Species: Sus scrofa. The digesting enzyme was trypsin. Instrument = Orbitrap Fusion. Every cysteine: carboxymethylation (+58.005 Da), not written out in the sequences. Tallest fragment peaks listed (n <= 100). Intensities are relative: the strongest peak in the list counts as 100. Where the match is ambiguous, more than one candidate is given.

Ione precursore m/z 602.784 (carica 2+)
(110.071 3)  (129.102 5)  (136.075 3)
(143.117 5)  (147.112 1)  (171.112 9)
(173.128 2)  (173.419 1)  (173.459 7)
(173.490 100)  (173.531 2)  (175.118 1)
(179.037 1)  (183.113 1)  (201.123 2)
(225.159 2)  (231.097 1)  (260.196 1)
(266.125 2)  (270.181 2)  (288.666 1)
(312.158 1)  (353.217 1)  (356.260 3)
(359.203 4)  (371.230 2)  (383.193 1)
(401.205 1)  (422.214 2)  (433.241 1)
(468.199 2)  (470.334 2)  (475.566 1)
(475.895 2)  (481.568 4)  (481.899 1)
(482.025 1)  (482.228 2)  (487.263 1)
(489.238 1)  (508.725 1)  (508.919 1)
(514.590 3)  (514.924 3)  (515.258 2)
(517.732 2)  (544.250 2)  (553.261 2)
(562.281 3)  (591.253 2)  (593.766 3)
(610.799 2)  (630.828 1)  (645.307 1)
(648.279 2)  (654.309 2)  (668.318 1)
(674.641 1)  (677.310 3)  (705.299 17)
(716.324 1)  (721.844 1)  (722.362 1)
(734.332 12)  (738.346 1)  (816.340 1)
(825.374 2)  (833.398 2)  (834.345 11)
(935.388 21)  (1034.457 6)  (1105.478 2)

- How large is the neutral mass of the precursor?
  Neutral mass = 2 × (m/z − 1.00728) = 1203.553 Da.

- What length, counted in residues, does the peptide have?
  Peptide length = 11 residues.

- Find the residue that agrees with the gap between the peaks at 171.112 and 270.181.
  That is a gap of 99.069, so it matches valine (V) (residue mass 99.068).

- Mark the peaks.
  175.118 y1
359.203 y3
487.263 y4
648.279 y5
705.299 y6
834.345 y7
935.388 y8
468.199 y8(2+)
1034.457 y9
517.732 y9(2+)
1105.478 y10
171.112 b2
270.181 b3
371.230 b4
816.340 y7-H2O
508.725 y9-H2O(2+)
544.250 y10-H2O(2+)
353.217 b4-H2O
143.117 a2
401.205 int AVTE

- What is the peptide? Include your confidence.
    VAVTEGCQPSR | 99%

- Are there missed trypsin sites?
  None were missed.